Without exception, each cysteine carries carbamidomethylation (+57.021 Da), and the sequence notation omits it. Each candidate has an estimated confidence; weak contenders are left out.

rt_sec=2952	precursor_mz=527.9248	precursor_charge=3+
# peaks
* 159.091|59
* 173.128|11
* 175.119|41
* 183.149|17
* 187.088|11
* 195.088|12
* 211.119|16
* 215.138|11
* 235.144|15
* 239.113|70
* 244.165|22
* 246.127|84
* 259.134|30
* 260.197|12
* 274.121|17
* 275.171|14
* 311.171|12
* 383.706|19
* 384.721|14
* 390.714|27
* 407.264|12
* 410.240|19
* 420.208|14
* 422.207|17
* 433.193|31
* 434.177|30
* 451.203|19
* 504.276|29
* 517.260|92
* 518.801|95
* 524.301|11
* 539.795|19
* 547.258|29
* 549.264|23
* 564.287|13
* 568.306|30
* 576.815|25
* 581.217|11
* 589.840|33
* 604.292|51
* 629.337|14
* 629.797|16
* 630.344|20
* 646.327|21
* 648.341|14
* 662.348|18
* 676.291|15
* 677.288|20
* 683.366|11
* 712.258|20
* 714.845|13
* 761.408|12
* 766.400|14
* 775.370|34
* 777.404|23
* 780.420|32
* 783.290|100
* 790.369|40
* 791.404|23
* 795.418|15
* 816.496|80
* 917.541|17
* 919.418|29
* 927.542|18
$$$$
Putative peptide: QNAHIVEWSPSGEK (confidence 0.99)
Error: -3.6 ppm | Bonds covered: 7 of 13 | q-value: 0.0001 | Protein match: p21-activated protein kinase-interacting protein 1 (Pak1ip1, G3HST8) | Protein's organism: Cricetulus griseus
Annotation:
W immonium 159.091
y5²⁺ 259.134
y4 420.208
b4-H2O 433.193
b4-NH3 434.177
b4 451.203
y5 517.260
b5-NH3 547.258
b5 564.287
y6 604.292
b6-NH3 646.327
b7-NH3 775.370
y7 790.369
y8 919.418

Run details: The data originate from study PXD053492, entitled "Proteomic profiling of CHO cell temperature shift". Species sampled: Cricetulus griseus. Experimental condition: strain: CHO-K1 (monoclonal antibody producing); material: cells; medium: SFM-II; treatment: temperature shift to 31 °C. Enzyme used for proteolysis: trypsin. Instrument used: Orbitrap Eclipse. Fragmentation used: HCD.